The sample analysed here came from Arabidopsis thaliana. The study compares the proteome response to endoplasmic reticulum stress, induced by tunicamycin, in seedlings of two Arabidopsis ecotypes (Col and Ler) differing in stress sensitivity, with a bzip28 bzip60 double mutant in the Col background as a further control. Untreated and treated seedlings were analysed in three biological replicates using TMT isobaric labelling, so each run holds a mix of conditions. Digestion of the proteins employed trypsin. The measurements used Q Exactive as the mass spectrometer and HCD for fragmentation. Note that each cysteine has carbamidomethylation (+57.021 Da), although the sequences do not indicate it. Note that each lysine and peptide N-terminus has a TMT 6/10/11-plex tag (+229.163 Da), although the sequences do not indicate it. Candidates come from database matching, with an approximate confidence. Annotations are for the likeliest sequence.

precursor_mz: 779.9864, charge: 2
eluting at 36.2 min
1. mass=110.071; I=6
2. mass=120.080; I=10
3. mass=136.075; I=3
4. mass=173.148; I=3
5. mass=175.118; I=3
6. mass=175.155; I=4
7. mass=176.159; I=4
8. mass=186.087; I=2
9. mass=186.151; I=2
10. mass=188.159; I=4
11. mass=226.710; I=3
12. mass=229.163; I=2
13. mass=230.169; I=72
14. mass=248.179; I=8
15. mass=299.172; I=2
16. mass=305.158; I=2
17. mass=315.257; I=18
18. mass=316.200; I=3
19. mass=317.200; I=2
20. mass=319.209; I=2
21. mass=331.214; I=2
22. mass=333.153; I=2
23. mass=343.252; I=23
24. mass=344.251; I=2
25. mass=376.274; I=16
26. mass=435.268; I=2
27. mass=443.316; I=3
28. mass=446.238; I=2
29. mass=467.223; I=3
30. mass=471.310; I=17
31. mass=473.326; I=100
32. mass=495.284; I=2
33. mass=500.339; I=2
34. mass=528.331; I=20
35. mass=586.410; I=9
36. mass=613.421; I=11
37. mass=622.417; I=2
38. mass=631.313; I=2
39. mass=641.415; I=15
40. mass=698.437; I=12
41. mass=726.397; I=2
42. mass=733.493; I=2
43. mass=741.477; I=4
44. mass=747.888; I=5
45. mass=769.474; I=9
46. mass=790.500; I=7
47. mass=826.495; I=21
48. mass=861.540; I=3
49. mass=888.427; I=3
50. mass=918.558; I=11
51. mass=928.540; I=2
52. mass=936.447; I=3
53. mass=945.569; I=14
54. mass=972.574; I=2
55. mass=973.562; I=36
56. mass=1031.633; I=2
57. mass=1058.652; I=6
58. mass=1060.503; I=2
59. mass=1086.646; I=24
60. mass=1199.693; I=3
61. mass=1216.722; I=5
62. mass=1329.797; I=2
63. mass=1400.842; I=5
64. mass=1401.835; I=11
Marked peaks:
376.274,y(1) +K
473.326,y(2) +P
586.410,y(3) +I
790.500,y(5) +GF
861.540,y(6) +A
918.558,y(7) +G
1031.633,y(8) +I
1216.722,y(10) +QG
343.252,b(1) +I
471.310,b(2) +Q
528.331,b(3) +G
641.415,b(4) +I
698.437,b(5) +G
769.474,b(6) +A
826.495,b(7) +G
973.562,b(8) +F
1086.646,b(9) +I
1199.693,y(10)-NH3
315.257,a(1)
443.316,a(2)
500.339,a(3)
613.421,a(4)
741.477,a(6)
945.569,a(8)
1058.652,a(9)
186.087,internal-QG
299.172,internal-QGI
333.153,internal-GAGF
120.080,imm F
230.169,whole tag
344.251,b(1) iso1
What it could be:
1. IQGIGAGFIPK, very strong, 99%
Modified residues: only the fixed ones; Chemical formula: C68[13C]8H125N15[15N]2O17; Explained intensity: 83%; Precursor neutral mass: 1557.958 Da